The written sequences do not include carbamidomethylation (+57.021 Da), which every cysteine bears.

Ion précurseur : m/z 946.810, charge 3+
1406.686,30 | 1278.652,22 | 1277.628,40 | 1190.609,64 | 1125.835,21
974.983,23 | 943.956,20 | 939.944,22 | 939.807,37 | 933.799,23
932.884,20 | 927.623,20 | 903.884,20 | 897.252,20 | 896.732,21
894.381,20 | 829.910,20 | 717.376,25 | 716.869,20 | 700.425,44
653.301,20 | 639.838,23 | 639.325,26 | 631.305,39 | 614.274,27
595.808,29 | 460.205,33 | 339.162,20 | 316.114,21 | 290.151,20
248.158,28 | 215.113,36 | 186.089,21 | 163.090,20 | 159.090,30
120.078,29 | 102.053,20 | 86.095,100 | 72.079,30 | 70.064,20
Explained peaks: 70.064: P immonium, 72.079: V immonium, 86.095: L/I immonium, 102.053: E immonium, 186.089: int(AN), 248.158: y2, 460.205: b5, 595.808: y10²⁺, 614.274: b6-NH3, 631.305: b6, 639.325: y11²⁺, 700.425: y6, 716.869: b14²⁺, 717.376: b14²⁺ 13C, 1190.609: y10, 1277.628: y11, 1406.686: y12
Suggested sequence: ATSEAK[Carbamyl]SVGLFANIESPDFMPELITK - 40%
Neutral mass: 2837.408 Da

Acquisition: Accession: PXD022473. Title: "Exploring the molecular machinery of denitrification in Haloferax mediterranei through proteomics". Origin (species): Haloferax mediterranei ATCC 33500. Recorded for this sample: strain: R-4 (ATCC 33500); material: membrane fraction (detergent micelles); genotype: wild type; treatment: anaerobic with 50 mM nitrate (denitrifying); time: 6 days anaerobic incubation; medium: 20% salt water with 0.5% yeast extract; extract: Triton X-100 solubilised membrane proteins; method: reversed-phase peptide LC, positive ESI QTOF, Auto MS/MS. Digestion protease: trypsin. Fragmentation mode: CID.